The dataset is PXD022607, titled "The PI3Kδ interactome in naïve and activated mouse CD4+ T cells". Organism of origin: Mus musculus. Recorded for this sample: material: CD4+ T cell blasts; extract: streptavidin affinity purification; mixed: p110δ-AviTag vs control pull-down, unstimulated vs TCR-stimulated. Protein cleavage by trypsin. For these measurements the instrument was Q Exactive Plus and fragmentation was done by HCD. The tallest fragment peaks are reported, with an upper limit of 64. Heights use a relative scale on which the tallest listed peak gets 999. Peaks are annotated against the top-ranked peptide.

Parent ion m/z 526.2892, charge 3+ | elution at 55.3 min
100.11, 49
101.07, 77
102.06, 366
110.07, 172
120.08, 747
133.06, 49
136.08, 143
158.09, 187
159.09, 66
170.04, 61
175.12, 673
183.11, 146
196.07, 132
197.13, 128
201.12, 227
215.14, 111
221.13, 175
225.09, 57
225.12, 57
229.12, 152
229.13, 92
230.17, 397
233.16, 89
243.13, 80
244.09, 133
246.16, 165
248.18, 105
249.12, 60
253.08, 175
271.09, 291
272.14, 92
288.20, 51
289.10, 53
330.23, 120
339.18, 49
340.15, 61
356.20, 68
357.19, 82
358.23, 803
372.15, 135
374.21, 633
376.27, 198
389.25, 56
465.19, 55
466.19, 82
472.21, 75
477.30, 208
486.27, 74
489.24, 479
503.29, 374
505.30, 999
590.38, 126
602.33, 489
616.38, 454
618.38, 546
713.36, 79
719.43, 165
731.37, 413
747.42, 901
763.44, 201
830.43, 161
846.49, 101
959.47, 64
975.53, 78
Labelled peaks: 175.12 y_1, 246.16 y_2, 374.21 y_3, 489.24 y_4, 602.33 y_5, 731.37 y_6, 830.43 y_7, 959.47 y_8, 358.23 b_1, 505.30 b_2, 618.38 b_3, 747.42 b_4, 846.49 b_5, 975.53 b_6, 158.09 y_1-NH3, 229.13 y_2-NH3, 356.20 y_3-H2O, 357.19 y_3-NH3, 472.21 y_4-NH3, 713.36 y_6-H2O, 330.23 a_1, 477.30 a_2, 590.38 a_3, 719.43 a_4, 201.12 internal EV-CO, 215.14 internal LE-CO, 225.12 internal LE-H2O, 229.12 internal EV, 243.13 internal LE, 244.09 internal DQ, 101.07 imm(Q), 102.06 imm(E), 120.08 imm(F), 230.17 cleaved tag
Putative IDs:
- (tmt)-QFLEVELDQAR, probability 99%
PTMs: a TMT 6/10/11-plex tag on the N-terminus
Formula: C67[13C]4H114N17[15N]O22
Theoretical neutral mass: 1575.8460 Da
Precursor error: -0.1 ppm
Cleavages seen: 10 of 10
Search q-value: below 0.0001
Protein's organism: Mus musculus
Measured neutral mass: 1575.846 Da